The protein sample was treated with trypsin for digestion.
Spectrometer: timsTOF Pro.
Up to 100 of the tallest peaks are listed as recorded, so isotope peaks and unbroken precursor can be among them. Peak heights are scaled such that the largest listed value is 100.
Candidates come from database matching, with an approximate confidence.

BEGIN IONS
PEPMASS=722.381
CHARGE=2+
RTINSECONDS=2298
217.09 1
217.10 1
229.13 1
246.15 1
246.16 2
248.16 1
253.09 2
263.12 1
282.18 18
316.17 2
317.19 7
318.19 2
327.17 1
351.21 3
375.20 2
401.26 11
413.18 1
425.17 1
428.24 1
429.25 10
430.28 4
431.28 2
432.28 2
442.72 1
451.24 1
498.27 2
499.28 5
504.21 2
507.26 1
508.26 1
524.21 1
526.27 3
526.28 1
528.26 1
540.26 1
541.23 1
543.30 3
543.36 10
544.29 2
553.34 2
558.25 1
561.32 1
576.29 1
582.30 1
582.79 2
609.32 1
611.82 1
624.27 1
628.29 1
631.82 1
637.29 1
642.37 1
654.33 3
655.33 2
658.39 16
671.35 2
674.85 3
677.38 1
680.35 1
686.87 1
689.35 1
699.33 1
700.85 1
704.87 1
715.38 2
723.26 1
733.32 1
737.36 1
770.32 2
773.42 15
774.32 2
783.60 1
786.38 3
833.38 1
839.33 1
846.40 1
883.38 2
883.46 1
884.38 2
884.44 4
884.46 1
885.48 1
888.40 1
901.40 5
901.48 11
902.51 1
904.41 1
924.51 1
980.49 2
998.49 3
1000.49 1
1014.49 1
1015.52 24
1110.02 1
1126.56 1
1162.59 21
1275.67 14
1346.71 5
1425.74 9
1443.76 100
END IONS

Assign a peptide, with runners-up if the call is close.
PALFNQDDLIAAR
Match confidence: almost certain

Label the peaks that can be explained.
246.16 = y2, 282.18 = b3, 317.19 = y3, 375.20 = int(LFN), 401.26 = a4, 429.25 = b4, 430.28 = y4, 431.28 = y4 isotope, 442.72 = y8-NH3++, 451.24 = y8++, 508.26 = y9++, 526.27 = b5-NH3, 543.30 = b5, 543.36 = y5, 654.33 = b6-NH3, 655.33 = b6-NH3 isotope, 658.39 = y6, 671.35 = b6, 773.42 = y7, 786.38 = b7, 883.38 = b8-H2O, 883.46 = y8-H2O, 884.38 = b8-NH3, 884.44 = y8-NH3, 884.46 = y8-H2O isotope, 901.40 = b8, 901.48 = y8, 998.49 = y9-NH3, 1014.49 = b9, 1015.52 = y9, 1162.59 = y10, 1275.67 = y11, 1346.71 = y12, 1443.76 = p

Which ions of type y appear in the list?
y2, y3, y4, y5, y6, y7, y8, y9, y10, y11 and y12.

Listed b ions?
b3, b4, b5, b6, b7, b8 and b9.

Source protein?
Undecaprenyl-phosphate beta-N-acetyl-D-fucosaminephosphotransferase (CCNA_01553, A0A0H3C8D9), residues 110 to 122.